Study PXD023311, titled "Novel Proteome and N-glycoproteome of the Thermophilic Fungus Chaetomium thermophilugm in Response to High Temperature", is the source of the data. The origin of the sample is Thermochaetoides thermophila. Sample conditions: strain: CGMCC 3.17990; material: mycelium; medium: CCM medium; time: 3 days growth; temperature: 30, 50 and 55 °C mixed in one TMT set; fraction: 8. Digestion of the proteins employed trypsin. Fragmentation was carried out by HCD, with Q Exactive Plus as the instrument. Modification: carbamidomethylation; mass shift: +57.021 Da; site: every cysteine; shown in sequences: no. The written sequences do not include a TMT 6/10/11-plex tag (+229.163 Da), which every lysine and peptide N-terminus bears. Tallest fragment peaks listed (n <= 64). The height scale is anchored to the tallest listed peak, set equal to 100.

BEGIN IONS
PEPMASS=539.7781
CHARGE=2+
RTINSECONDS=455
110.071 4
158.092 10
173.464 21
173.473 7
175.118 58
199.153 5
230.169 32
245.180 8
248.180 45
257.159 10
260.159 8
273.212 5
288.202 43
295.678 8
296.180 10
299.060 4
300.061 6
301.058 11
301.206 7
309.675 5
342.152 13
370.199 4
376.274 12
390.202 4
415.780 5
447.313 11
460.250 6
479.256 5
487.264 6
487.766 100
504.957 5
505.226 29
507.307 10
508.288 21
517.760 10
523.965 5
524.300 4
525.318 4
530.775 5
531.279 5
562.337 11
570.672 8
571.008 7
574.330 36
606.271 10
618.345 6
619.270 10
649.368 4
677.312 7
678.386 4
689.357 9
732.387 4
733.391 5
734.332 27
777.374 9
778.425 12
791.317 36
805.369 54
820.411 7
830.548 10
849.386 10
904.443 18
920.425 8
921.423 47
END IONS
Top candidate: CDTAGAVR 99%
Elemental formula: C40[13C]4H76N13[15N]O15S
Calculated monoisotopic mass: 1077.5440 Da
Error: -2.2 ppm
Matched intensity: 35%
Cleavages seen: 7 of 7
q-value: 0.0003
Observed mass: 1077.542 Da
Residues whose order the peaks leave open: none
Interpreted peaks:
175.118  y1
574.330  y6
689.357  y7
390.202  b1
505.226  b2
606.271  b3
677.312  b4
734.332  b5
805.369  b6
904.443  b7
158.092  y1-NH3
257.159  y2-NH3
777.374  a6
530.775  prec-H2O++
230.169  tag ion
531.279  prec-H2O++ isotope